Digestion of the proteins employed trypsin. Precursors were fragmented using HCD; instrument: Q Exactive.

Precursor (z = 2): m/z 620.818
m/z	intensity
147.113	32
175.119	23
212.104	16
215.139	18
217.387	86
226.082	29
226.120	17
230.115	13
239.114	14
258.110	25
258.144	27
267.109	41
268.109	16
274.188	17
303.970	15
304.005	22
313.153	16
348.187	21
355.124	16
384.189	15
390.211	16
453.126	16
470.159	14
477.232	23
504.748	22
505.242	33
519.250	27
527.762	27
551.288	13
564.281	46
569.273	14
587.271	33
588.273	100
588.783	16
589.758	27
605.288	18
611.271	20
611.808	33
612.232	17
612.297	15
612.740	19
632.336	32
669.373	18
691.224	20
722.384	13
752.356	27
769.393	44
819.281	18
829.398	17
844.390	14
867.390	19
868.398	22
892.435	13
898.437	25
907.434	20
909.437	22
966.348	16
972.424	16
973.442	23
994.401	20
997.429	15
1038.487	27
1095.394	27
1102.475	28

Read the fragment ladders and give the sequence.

The precursor has m/z 620.818 and charge 2+, which gives a neutral mass of 1239.621 Da.

Reading the y ions from the C-terminus, with water plus a proton (19.018) as the start:
y1 175.119: +156.101 = R
y3 390.211: +215.092 = a mass that would fit N + T, or Q + S
y4 519.250: +129.039 = E
y5 632.336: +113.086 = L/I
y6 769.393: +137.057 = H
y7 898.437: +129.044 = E
How far from the last y ion to MH+? 342.19 = a mass that would fit R + W

b series, N-terminal end first, starting from the mass of a proton (1.007):
b2 215.139: +214.132 = a mass that would fit L/I + T
b ion 722.384: +507.245 = residues not identified by this step

The complement of y 898.437 lies 128.06 from b 215.139: Q

So far the sequence reads (214.132 Da)QEHLE(215.092 Da)R, with masses in place of the unread parts. Mass does not tell L from I, so L stands for either.

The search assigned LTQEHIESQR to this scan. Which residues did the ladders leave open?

214.132: LT, 214.132 by calculation
215.092: SQ, 215.091 by calculation
Its calculated mass is 1239.621 Da, and the precursor gives 1239.621.

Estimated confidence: high, 99%
Ions assigned:
y(1)	175.119
y(3)	390.211
y(4)	519.250
y(5)	632.336
y(6)	769.393
y(7)	898.437
y(9) 2+	564.281
b(2)	215.139
b(6)	722.384
y(8)-H2O 2+	504.748
y(8)-NH3 2+	505.242
prec-H2O 2+	611.808
prec-NH3 2+	612.297
Probable co-eluting peptide: ENEDFQESNK (2+, m/z 620.26): y(1) 147.113, y(3) 348.187, y(4) 477.232, y(5) 605.288, y(6) 752.356, y(7) 867.390